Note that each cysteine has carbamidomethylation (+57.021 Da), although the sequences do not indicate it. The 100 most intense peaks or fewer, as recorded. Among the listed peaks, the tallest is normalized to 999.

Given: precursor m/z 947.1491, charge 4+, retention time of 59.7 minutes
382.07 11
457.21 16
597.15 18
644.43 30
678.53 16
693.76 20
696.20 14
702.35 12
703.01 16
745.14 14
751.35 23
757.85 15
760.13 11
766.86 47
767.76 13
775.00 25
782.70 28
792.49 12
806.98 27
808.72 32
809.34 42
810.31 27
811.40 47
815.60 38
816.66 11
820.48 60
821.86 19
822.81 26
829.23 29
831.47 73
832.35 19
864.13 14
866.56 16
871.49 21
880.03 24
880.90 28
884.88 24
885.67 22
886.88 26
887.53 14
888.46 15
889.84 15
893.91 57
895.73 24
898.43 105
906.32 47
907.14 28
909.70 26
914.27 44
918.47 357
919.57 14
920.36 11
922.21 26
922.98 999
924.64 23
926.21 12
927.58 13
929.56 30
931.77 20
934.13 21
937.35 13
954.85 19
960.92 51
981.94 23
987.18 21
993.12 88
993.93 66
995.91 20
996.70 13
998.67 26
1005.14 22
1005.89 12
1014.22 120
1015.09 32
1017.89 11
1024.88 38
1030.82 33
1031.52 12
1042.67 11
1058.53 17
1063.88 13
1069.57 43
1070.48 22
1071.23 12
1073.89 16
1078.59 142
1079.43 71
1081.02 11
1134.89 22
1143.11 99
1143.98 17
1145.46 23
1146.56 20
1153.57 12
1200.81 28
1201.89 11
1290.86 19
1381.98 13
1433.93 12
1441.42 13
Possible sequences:
1. NHTPM[+15.9949]VINS[+79.9663]DT[+79.9663]DEEEEEEEEEVSAALTLAHLK [moderate]
2. NHT[+79.9663]PM[+15.9949]VINS[+79.9663]DTDEEEEEEEEEVSAALTLAHLK [very low]
Source protein: Mediator of DNA damage checkpoint protein 1 (Mdc1, E9QK89) | Taxon: Mus musculus | Precursor neutral mass: 3784.567 Da
What each peak is under the best match: 766.86 b13-H3PO4++, 809.34 b7+, 810.31 b7+ iso1, 831.47 b14-H3PO4++, 884.88 y16++, 895.73 b15-H3PO4++, 922.98 p-H3PO4++++, 993.12 y25+++, 1014.22 y18++, 1078.59 y19++, 1143.11 y20++

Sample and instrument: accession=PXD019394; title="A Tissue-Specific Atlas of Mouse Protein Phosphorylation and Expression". The sample was obtained from Mus musculus. Experimental condition: run type: fraction series; material: testis; extract: phosphopeptides, SCX-IMAC enrichment; fraction: 9. Peptides were produced with trypsin as the protease. The measurements used LTQ Orbitrap as the mass spectrometer and CID for fragmentation. Fragment tolerance: 0.5 m/z.